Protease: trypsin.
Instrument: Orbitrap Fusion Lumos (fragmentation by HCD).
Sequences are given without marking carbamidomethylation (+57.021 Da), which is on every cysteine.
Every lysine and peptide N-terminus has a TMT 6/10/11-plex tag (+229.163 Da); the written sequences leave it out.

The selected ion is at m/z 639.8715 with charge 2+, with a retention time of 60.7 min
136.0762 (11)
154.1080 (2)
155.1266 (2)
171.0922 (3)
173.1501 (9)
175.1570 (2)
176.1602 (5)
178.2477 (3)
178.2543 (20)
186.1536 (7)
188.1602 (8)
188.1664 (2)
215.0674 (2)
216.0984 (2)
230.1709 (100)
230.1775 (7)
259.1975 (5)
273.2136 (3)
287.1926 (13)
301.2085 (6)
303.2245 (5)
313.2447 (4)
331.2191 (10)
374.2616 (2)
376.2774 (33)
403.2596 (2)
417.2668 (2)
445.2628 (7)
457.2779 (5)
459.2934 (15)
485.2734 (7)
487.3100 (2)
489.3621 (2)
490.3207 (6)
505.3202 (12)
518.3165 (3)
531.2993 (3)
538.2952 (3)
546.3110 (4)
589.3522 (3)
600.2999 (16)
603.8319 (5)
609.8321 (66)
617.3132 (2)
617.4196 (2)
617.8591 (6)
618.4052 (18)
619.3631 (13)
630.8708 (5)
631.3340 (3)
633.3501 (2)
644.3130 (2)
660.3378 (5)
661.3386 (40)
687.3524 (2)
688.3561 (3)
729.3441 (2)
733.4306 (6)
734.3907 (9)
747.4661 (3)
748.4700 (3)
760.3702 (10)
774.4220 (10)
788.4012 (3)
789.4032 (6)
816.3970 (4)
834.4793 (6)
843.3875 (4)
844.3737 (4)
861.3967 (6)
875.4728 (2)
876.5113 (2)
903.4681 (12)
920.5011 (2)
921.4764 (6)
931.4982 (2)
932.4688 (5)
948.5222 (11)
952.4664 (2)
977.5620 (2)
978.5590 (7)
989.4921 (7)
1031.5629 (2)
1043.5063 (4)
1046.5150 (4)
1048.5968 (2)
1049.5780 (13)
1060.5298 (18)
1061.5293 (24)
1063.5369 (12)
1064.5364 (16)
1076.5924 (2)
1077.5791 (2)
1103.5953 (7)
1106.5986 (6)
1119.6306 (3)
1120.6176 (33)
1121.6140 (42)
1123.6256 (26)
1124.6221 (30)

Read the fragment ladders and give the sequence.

At charge 2+, a precursor m/z of 639.8715 gives a neutral mass of 1277.728 Da.

Beginning at water plus a proton (19.018), read the y ions from the C-terminus:
y1 376.2774: +357.2596 = K(+229.16)
y2 505.3202: +129.0428 = E
y3 618.4052: +113.0850 = L/I
y4 733.4306: +115.0254 = D
y5 834.4793: +101.0487 = T
y6 948.5222: +114.0429 = N
MH+ minus the last y ion: 330.21 = T with the terminal +229.16

b ladder (N-terminus first), start = proton (1.007):
b1 331.2191: +330.2118 = T with the terminal +229.16
b2 445.2628: +114.0437 = N
b3 546.3110: +101.0482 = T
b4 661.3386: +115.0276 = D
b5 774.4220: +113.0834 = L/I
b6 903.4681: +129.0461 = E
From the last b ion to the whole peptide (MH+, less water): 357.26 = K(+229.16)

Record: peptide TNTDLEK, matched; mass 1277.723 Da, calculated. These steps cannot tell L from I.

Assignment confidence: very high
Interpreted peaks: 230.1709 -> intact tag; 661.3386 -> b4; 376.2774 -> y1; 618.4052 -> y3; 505.3202 -> y2; 903.4681 -> b6; 948.5222 -> y6; 331.2191 -> b1; 774.4220 -> b5; 445.2628 -> b2; 733.4306 -> y4; 834.4793 -> y5; 630.8708 -> parent-H2O++; 303.2245 -> a1; 546.3110 -> b3; 518.3165 -> a3; 931.4982 -> y6-NH3; 875.4728 -> a6; 487.3100 -> y2-H2O; 644.3130 -> b4-NH3; 417.2668 -> a2